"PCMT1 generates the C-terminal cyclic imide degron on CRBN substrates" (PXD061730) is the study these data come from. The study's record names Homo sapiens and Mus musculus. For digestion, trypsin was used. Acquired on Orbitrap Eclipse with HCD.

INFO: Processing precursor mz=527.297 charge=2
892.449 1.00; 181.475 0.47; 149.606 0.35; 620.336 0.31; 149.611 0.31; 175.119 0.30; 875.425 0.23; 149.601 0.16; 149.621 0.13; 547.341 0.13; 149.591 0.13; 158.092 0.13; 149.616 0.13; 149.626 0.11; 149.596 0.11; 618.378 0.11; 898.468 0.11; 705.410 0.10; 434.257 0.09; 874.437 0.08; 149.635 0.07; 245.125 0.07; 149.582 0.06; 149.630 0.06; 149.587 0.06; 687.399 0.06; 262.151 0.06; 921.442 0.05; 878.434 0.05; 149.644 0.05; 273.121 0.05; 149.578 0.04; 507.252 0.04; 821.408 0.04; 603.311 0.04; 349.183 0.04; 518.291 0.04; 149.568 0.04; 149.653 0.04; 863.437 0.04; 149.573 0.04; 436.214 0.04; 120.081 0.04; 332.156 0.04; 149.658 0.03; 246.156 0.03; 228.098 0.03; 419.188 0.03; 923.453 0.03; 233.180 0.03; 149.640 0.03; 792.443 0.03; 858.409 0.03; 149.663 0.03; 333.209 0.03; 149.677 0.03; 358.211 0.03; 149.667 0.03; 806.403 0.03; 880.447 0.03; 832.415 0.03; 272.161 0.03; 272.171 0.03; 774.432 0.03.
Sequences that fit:
1. (tmtpro)-ELASSSR | confident
Molecular formula: C37[13C]7H77N11[15N]2O16 | Calculated mass: 1052.5787 Da | Cleavages seen: 6 of 6 | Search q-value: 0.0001 | Protein's organism: Mus musculus | Measured neutral mass: 1052.579 Da | Order taken from the database: none
Annotated peaks: {"y1": 175.119, "y2": 262.151, "y3": 349.183, "y4": 436.214, "y5": 507.252, "y6": 620.336, "b1": 434.257, "b2": 547.341, "b3": 618.378, "b4": 705.410, "b5": 792.443, "y1-NH3": 158.092, "y2-NH3": 245.125, "y3-NH3": 332.156, "y4-NH3": 419.188, "y6-NH3": 603.311, "b4-H2O": 687.399, "b5-H2O": 774.432, "prec-H2O²⁺": 518.291, "int. LAS": 272.161}